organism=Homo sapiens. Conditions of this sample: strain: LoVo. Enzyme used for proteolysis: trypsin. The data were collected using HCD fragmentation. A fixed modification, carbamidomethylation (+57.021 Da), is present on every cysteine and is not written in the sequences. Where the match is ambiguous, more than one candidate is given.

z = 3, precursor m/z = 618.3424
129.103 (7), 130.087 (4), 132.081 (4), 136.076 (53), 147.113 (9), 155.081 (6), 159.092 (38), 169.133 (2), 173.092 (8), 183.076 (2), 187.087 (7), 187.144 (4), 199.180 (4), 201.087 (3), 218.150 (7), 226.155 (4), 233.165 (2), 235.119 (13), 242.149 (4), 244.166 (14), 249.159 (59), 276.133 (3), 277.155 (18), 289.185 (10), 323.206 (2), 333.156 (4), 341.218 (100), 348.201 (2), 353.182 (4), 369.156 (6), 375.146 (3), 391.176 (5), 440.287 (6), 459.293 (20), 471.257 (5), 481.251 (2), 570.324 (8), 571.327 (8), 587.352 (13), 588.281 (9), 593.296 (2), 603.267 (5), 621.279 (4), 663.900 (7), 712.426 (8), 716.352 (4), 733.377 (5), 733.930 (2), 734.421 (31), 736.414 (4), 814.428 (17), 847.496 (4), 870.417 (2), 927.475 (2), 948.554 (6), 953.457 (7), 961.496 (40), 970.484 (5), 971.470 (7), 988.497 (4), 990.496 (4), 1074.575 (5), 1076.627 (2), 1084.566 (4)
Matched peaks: {"y_1": 147.113, "y_2": 218.150, "y_3": 289.185, "y_5": 459.293, "y_6": 587.352, "y_7": 734.421, "y_8": 847.496, "y_9": 948.554, "y_13++": 733.930, "b_2": 201.087, "b_5": 621.279, "y_1-H2O": 129.103, "y_1-NH3": 130.087, "y_6-NH3": 570.324, "b_2-H2O": 183.076, "b_3-H2O": 369.156, "b_5-H2O": 603.267, "b_6-H2O": 716.352, "b_8-H2O": 988.497, "a_2": 173.092, "GIA internal": 242.149, "FQG internal": 333.156, "PHI internal": 348.201, "immonium W": 159.092}
Proposed peptide: EAWPHIK(carb)TIFQGIAAK
Confidence in the match: 0.90
Lower-ranked matches: (carb)-EAWPHIKTIFQGIAAK 0.05
Modifications: carbamylation on K7 | Calculated monoisotopic mass: 1851.9996 Da | Intensity explained: 31% | Protein's organism: Homo sapiens | Order taken from the database: E1-A2, P4-H5, I6-K7, G12-I13